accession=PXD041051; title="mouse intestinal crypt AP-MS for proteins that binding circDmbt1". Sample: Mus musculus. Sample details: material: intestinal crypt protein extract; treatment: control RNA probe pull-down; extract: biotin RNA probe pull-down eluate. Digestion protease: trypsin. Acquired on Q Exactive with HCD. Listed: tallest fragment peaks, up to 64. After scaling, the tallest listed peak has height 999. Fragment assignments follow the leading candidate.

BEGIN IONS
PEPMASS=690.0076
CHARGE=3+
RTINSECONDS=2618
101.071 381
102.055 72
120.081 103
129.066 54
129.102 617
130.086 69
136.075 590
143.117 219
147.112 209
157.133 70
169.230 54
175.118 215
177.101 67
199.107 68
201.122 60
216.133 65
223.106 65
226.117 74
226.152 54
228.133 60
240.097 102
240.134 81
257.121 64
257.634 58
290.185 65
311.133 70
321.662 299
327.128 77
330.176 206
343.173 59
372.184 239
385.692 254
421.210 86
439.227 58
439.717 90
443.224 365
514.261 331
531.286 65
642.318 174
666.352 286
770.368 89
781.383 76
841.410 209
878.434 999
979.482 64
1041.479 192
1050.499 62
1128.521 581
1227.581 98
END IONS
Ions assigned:
- 101.07: Q immonium
- 129.07: int. GA
- 129.10: a1
- 136.08: Y immonium
- 175.12: y1
- 216.13: a2
- 226.12: b2-H2O
- 228.13: int. NL
- 257.12: int. QQ
- 327.13: int. PDN
- 372.18: b4
- 421.21: y3-H2O
- 439.23: y3
- 439.72: y7 2+
- 443.22: b5
- 514.26: b6
- 642.32: b7
- 666.35: y5
- 770.37: b8
- 781.38: y6
- 841.41: b9
- 878.43: y7
- 1041.48: y8
- 1128.52: y9
- 1227.58: y10
Ranked matches:
1. [+57.0215]-VSGAAAQQAVSYPDNLTYR 70%